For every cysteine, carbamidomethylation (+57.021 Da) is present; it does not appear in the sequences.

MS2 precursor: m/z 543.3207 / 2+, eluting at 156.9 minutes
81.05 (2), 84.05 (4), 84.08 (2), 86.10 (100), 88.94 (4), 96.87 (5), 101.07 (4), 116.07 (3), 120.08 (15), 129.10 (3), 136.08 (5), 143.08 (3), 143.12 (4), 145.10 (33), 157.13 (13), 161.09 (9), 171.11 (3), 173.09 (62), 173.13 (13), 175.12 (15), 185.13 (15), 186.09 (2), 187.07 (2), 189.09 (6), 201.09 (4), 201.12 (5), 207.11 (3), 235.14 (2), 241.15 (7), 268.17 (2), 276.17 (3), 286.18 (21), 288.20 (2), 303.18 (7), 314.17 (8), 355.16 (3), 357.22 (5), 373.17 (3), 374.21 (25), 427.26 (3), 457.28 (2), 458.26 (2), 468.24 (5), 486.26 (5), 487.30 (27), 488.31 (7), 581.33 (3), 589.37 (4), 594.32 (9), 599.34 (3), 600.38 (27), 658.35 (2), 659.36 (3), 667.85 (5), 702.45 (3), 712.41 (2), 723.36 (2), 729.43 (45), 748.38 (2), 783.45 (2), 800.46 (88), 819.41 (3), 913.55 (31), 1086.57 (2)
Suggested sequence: TAIAELLAQR
ID confidence: near certain
Matched intensity: 77%
Measured neutral mass: 1084.627 Da
Order not shown by the fragments: T1-A2
Peak identities:
175.12	y1
303.18	y2
374.21	y3
487.30	y4
600.38	y5
729.43	y6
800.46	y7
913.55	y8
457.28	y8²⁺
173.09	b2
286.18	b3
486.26	b5
599.34	b6
268.17	b3-H2O
468.24	b5-H2O
581.33	b6-H2O
145.10	a2
458.26	a5
157.13	AI-CO internal
185.13	AI internal
201.09	AE internal
314.17	IAE internal
427.26	IAEL internal
84.05	immonium E-H2O
86.10	immonium L/I
101.07	immonium Q

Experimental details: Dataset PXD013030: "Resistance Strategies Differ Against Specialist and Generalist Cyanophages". Recorded for this sample: organism: Synechococcus; treatment: cyanophage infection. The peptides result from digestion with trypsin. Instrument used: Q Exactive. Fragmentation used: HCD.